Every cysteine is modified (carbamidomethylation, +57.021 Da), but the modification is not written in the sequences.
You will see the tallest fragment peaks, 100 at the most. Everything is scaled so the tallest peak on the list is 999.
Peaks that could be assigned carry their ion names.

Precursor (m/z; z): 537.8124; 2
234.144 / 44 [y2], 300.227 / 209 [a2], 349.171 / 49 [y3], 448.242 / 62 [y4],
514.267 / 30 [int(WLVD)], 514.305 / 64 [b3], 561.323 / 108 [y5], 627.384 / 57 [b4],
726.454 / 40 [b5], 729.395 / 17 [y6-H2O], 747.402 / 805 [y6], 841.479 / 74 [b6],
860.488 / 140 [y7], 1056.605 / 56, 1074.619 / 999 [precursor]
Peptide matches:
1. K[+86.0368]IWLVDSK [fairly high, 90%]
Mods: hydroxyisobutyrylation on K1 | Molecular formula: C51H83N11O14 | Error: -1.7 ppm | Intensity explained: 98% | Backbone bonds with an ion: 6 of 7 | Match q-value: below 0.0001 | Protein's organism: Mus musculus | Order not shown by the fragments: S7-K8

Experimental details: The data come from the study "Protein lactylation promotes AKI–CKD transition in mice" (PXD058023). The sample was obtained from Mus musculus. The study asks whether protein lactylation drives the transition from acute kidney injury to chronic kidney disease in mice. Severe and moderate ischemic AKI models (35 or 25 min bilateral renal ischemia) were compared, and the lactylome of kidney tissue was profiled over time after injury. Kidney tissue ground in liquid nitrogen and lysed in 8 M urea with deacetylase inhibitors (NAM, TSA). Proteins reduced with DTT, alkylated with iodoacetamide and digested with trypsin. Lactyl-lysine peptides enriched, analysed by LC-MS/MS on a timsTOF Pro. Experimental condition: material: kidney. The digestion used trypsin. These spectra were measured on timsTOF Pro. Fragment m/z values are singly charged equivalents where a charge could be assigned, and as recorded otherwise.